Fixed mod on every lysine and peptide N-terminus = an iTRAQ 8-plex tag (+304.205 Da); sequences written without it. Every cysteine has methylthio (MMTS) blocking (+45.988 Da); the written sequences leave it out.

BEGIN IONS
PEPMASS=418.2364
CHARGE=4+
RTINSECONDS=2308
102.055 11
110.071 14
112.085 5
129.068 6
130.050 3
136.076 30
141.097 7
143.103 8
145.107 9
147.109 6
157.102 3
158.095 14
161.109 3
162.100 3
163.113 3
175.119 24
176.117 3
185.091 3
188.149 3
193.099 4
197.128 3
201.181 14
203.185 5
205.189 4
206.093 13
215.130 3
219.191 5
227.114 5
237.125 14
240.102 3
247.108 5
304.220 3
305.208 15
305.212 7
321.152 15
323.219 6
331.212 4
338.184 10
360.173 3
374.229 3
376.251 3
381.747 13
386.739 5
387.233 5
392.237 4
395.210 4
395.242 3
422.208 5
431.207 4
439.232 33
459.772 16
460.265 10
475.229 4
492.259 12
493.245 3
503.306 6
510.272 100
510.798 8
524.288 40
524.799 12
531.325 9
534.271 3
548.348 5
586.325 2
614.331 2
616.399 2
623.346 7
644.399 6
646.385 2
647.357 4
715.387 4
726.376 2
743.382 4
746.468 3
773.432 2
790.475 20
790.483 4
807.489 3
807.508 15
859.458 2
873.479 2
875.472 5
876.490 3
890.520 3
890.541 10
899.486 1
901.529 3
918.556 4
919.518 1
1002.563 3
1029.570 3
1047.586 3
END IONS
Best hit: SRLEQEIATYR
Assignment confidence: 0.99
Modified residues: only the fixed ones | Chemical formula: C65[13C]7H120N21[15N]O23 | Mass error: +3.8 ppm | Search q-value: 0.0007 | Protein: Keratin, type I cytoskeletal 19 (KRT19, P08727) | Location: 371-381 | Organism: Homo sapiens | Order not shown by the fragments: none
Explained peaks:
- y4, 510.272
- b6++, 524.288
- y3, 439.232
- Y immonium, 136.076
- y1, 175.119
- b4, 790.475
- b5++, 459.772
- y2-NH3, 321.152
- y1-NH3, 158.095
- y4-H2O, 492.259
- E immonium, 102.055
- y2, 338.184
- b2-NH3, 531.325
- y5, 623.346
- tag ion, 305.212
- b3-NH3, 644.399
- b2, 548.348
- y3-NH3, 422.208
- b4-H2O++, 386.739
- b4-NH3++, 387.233
- b3++, 331.212
- b1, 392.237
- y4-NH3, 493.245
- b6, 1047.586
- b6-H2O, 1029.570
- b4-NH3, 773.432

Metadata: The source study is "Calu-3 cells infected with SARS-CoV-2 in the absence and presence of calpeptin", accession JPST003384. Origin (species): Homo sapiens. The digestion used trypsin. Acquisition was done on TripleTOF 5600.